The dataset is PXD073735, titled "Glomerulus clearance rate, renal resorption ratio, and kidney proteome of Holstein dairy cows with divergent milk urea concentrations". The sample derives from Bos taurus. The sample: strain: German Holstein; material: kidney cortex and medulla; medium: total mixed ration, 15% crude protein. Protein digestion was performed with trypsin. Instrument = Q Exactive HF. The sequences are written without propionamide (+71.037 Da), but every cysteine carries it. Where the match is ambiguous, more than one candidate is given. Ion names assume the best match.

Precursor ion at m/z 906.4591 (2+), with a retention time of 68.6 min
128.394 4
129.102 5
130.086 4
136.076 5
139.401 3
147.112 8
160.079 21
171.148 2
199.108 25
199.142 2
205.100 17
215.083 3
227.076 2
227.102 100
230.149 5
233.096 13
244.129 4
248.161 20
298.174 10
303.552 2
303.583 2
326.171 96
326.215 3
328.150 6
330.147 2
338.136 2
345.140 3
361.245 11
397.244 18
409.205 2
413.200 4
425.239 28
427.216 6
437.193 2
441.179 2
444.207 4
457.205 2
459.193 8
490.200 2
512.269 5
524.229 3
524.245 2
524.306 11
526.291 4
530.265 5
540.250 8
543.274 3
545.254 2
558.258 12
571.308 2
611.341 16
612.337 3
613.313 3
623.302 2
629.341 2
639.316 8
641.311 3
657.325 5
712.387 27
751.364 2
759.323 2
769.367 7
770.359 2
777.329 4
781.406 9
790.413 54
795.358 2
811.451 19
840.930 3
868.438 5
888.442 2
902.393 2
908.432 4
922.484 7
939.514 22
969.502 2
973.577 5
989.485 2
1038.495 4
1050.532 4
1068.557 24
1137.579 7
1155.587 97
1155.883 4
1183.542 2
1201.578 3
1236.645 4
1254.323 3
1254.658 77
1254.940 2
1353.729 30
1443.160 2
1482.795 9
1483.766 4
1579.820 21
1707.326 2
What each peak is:
- 147.112: y(1)
- 248.161: y(2)
- 361.245: y(3)
- 524.306: y(4)
- 611.341: y(5)
- 712.387: y(6)
- 811.451: y(7)
- 939.514: y(8)
- 1068.557: y(9)
- 1155.587: y(10)
- 1254.658: y(11)
- 1353.729: y(12)
- 1579.820: y(14)
- 790.413: y(14)++
- 840.930: y(15)++
- 233.096: b(2)
- 330.147: b(3)
- 459.193: b(4)
- 558.258: b(5)
- 657.325: b(6)
- 1201.578: b(11)
- 129.102: y(1)-H2O
- 130.086: y(1)-NH3
- 230.149: y(2)-H2O
- 922.484: y(8)-NH3
- 1137.579: y(10)-H2O
- 1236.645: y(11)-H2O
- 781.406: y(14)-H2O++
- 215.083: b(2)-H2O
- 441.179: b(4)-H2O
- 540.250: b(5)-H2O
- 639.316: b(6)-H2O
- 205.100: a(2)
- 530.265: a(5)
- 171.148: int(VV-CO)
- 199.108: int(TP)
- 199.142: int(VV)
- 227.102: int(PE)
- 326.171: int(PEV)
- 328.150: int(TPE)
- 345.140: int(SEQ)
- 425.239: int(PEVV)
- 427.216: int(TPEV)
- 444.207: int(VSEQ)
- 512.269: int(PEVVS)
- 641.311: int(PEVVSE)
- 136.076: imm Y
Proposed peptide: MTPEVVSEQVTSYLTK, very high, 99%
Elemental formula: C79H130N18O28S
Theoretical neutral mass: 1810.9023 Da
Intensity explained: 82%
Backbone bonds with an ion: 15 of 15
Protein match: Cytosolic non-specific dipeptidase (CNDP2, Q3ZC84)
Organism: Bos taurus
Neutral mass: 1810.904 Da
Cleavage: one end was not made by the enzyme
Order not shown by the fragments: none